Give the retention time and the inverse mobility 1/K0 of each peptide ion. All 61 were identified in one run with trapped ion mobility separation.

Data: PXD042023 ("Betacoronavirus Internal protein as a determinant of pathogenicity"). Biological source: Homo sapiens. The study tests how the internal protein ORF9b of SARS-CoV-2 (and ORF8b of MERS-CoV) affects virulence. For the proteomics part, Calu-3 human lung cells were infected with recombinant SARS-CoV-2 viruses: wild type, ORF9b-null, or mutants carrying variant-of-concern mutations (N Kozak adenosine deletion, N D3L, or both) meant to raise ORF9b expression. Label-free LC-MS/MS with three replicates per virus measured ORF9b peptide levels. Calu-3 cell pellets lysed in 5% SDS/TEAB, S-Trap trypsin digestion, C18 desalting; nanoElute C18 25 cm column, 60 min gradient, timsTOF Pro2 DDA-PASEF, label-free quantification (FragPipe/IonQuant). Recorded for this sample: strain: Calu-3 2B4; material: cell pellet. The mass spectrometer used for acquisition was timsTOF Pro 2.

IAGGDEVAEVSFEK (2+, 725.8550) RT 32.5 min; 1/K0 = 0.964
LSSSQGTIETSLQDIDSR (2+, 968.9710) RT 37.0 min; 1/K0 = 1.149
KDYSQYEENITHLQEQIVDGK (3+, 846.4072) RT 39.0 min; 1/K0 = 0.968
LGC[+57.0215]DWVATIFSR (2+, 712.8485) RT 49.6 min; 1/K0 = 0.986
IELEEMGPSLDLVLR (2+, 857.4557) RT 50.7 min; 1/K0 = 1.090
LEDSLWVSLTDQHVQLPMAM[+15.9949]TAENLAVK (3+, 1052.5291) RT 50.8 min; 1/K0 = 1.119
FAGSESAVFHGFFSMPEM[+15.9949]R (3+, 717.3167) RT 42.9 min; 1/K0 = 0.882
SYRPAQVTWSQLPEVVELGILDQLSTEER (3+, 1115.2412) RT 55.8 min; 1/K0 = 1.088
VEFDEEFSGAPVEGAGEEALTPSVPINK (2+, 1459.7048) RT 45.9 min; 1/K0 = 1.384
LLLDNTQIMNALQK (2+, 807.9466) RT 45.7 min; 1/K0 = 1.069
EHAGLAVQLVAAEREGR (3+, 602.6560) RT 42.5 min; 1/K0 = 0.931
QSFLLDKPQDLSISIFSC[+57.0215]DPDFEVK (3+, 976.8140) RT 51.6 min; 1/K0 = 1.058
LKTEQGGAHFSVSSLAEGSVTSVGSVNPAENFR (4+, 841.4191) RT 40.8 min; 1/K0 = 0.955
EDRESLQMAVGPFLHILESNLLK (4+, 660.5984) RT 55.4 min; 1/K0 = 0.933
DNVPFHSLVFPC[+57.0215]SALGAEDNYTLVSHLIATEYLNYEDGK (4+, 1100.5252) RT 54.9 min; 1/K0 = 1.031
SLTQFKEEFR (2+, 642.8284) RT 35.1 min; 1/K0 = 0.959
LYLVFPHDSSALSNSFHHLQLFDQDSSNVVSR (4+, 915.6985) RT 47.7 min; 1/K0 = 1.061
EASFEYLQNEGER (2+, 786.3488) RT 30.5 min; 1/K0 = 1.000
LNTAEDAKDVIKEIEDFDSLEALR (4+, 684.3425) RT 51.9 min; 1/K0 = 0.876
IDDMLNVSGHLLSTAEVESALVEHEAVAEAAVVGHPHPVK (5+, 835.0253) RT 52.5 min; 1/K0 = 1.085
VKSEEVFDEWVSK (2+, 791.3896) RT 34.6 min; 1/K0 = 1.023
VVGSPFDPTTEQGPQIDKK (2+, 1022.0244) RT 30.5 min; 1/K0 = 1.161
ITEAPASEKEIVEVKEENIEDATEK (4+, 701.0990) RT 31.4 min; 1/K0 = 0.913
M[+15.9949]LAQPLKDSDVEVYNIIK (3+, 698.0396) RT 41.0 min; 1/K0 = 0.963
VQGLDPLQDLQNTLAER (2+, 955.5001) RT 49.4 min; 1/K0 = 1.177
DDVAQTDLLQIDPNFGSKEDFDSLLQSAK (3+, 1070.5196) RT 51.3 min; 1/K0 = 1.124
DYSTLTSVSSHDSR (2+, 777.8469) RT 21.8 min; 1/K0 = 1.058
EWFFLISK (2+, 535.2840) RT 50.2 min; 1/K0 = 0.868
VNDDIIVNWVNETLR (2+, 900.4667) RT 52.6 min; 1/K0 = 1.124
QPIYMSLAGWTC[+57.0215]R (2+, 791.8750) RT 44.8 min; 1/K0 = 1.028
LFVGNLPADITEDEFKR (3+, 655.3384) RT 43.4 min; 1/K0 = 0.904
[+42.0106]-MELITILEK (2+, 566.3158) RT 58.3 min; 1/K0 = 0.894
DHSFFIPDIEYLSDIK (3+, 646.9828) RT 51.8 min; 1/K0 = 0.898
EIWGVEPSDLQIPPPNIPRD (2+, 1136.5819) RT 49.0 min; 1/K0 = 1.229
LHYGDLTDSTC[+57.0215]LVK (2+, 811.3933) RT 33.0 min; 1/K0 = 1.060
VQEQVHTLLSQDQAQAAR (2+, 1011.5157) RT 25.0 min; 1/K0 = 1.188
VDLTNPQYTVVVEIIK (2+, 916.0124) RT 49.0 min; 1/K0 = 1.144
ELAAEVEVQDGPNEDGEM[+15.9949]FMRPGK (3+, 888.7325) RT 36.4 min; 1/K0 = 1.029
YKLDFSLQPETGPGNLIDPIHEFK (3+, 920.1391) RT 47.1 min; 1/K0 = 1.012
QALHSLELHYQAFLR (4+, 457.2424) RT 37.7 min; 1/K0 = 0.840
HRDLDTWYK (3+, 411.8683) RT 17.9 min; 1/K0 = 0.736
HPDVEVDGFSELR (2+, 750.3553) RT 33.1 min; 1/K0 = 1.027
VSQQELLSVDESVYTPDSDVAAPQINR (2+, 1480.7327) RT 43.9 min; 1/K0 = 1.402
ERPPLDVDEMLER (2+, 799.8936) RT 37.8 min; 1/K0 = 1.047
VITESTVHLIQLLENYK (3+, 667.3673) RT 48.9 min; 1/K0 = 0.925
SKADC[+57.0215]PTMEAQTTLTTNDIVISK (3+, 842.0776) RT 36.0 min; 1/K0 = 0.997
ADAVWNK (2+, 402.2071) RT 14.4 min; 1/K0 = 0.730
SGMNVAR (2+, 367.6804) RT 6.7 min; 1/K0 = 0.723
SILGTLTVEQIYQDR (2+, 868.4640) RT 45.7 min; 1/K0 = 1.098
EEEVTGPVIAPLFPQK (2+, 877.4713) RT 44.7 min; 1/K0 = 1.102
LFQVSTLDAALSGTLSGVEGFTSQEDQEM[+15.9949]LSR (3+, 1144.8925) RT 55.0 min; 1/K0 = 1.140
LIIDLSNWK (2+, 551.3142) RT 45.9 min; 1/K0 = 0.898
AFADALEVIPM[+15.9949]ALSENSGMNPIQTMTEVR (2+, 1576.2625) RT 55.8 min; 1/K0 = 1.485
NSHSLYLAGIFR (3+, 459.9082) RT 38.3 min; 1/K0 = 0.770
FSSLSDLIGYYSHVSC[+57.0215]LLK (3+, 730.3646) RT 53.6 min; 1/K0 = 0.974
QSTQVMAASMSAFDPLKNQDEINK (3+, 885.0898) RT 41.5 min; 1/K0 = 0.991
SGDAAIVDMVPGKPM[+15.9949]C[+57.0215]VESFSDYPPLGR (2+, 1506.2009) RT 44.8 min; 1/K0 = 1.403
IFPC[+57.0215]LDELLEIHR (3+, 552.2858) RT 49.7 min; 1/K0 = 0.811
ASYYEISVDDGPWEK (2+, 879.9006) RT 41.1 min; 1/K0 = 1.109
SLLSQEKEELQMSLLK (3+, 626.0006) RT 42.2 min; 1/K0 = 0.896
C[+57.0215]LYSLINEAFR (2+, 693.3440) RT 46.8 min; 1/K0 = 0.967